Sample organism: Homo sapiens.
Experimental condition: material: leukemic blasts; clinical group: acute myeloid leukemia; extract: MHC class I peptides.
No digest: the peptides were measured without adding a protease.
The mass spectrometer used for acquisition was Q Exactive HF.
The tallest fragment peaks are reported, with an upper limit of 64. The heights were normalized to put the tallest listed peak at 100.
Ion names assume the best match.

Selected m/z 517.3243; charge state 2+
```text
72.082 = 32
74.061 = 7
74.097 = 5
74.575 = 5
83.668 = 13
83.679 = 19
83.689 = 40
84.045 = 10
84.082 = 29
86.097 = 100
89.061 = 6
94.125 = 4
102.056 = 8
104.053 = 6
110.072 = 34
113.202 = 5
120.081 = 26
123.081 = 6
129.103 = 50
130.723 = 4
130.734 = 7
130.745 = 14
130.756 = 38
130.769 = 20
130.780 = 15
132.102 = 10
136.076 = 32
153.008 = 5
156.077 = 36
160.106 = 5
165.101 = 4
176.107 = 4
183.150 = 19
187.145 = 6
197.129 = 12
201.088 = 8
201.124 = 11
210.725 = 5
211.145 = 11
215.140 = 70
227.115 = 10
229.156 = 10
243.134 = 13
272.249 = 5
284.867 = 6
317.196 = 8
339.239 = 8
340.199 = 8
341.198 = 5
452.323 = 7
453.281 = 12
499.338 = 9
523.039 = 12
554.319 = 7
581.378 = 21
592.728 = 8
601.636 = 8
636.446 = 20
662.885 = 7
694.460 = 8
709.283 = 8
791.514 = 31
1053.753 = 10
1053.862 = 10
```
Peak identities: y1 +H (156.077), y2 +A (227.115), y3 +L (340.199), y4 +I (453.281), y5 +K (581.378), y7 +PL (791.514), b2 +EI (243.134), b6 (694.460), a1 (102.056), a2 (215.140), internal PLK (339.239), internal IPLK (452.323), internal PLKILA (636.446), E-H2O immonium (84.045), K-NH3 immonium (84.082), L/I immonium (86.097), H immonium (110.072)
Likeliest peptide: EIPLKILAH (99%)
Mods: none
Calculated monoisotopic mass: 1032.6332 Da
Precursor mass error: +0.9 ppm
Bonds covered: 6 of 8
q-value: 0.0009
Stretches of unproven order: E1-I2, P3-L4